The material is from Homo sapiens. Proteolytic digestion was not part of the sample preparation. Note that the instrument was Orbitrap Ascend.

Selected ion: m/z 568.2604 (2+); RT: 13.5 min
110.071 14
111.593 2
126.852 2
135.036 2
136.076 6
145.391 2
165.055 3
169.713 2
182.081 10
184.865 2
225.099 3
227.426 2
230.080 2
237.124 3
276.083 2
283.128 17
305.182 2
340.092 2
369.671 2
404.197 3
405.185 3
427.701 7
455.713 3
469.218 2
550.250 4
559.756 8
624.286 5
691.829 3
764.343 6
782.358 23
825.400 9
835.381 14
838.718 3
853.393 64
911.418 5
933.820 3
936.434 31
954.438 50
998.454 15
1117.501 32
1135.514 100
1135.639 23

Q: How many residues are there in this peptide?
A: 10 residues in total.

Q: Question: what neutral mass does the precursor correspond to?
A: First m/z − 1.00728, then × 2: 1134.506 Da.

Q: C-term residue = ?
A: The residue is tyrosine (Y).

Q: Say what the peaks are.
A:
y1: 182.081
y2: 283.128
y8: 911.418
y9: 998.454
b2: 225.099
b5: 624.286
b7: 782.358
b8: 853.393
b9: 954.438
b7-H2O: 764.343
b8-H2O: 835.381
b9-H2O: 936.434
a8: 825.400
parent: 1135.514
H immonium: 110.071
Y immonium: 136.076

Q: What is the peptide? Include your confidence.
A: HSRNEGTATY (99%)

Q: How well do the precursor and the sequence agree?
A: The error is +0.7 ppm, given a calculated m/z of 568.2600.

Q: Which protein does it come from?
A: Junction plakoglobin (JUP, P14923), residues 635 to 644.

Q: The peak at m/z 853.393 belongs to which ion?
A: m/z 853.393, ion b8, the first 8 residues (HSRNEGTA), charge 1+.

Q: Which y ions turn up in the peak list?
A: y1, y2, y8 and y9.